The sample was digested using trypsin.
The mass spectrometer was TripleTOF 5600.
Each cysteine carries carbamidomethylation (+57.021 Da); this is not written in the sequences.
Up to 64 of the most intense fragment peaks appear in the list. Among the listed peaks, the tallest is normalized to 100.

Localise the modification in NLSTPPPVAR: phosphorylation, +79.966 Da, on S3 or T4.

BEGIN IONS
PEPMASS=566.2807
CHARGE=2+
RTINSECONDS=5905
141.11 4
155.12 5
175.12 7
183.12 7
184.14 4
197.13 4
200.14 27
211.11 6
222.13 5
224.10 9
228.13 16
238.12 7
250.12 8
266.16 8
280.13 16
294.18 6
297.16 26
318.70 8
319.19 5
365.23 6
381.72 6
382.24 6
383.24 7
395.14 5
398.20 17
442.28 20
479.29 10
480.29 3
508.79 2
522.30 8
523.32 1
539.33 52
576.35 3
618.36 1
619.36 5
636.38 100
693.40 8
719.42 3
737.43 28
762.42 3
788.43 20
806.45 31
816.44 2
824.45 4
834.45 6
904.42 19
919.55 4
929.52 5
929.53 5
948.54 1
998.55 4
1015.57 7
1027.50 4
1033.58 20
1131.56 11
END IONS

With the modification on S3 there is a fit to b3 at 395.14 and y7 at 737.43; with it on T4 there is not. Site = S3; peptide = NLS(ph)TPPPVAR.

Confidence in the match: very high, 99%
Annotation: y1 at 175.12, y4 at 442.28, y5 at 539.33, y6 at 636.38, y6²⁺ at 318.70, y7 at 737.43, y8 at 904.42, b2 at 228.13, b3 at 395.14, y5-NH3 at 522.30, y6-NH3 at 619.36, y7-H2O at 719.42, y8-H3PO4 at 806.45, y9-H3PO4 at 919.55, b2-NH3 at 211.11, b3-H3PO4 at 297.16, b4-H3PO4 at 398.20, b8-H3PO4 at 788.43, a2 at 200.14, prec at 1131.56, internal-PPV at 294.18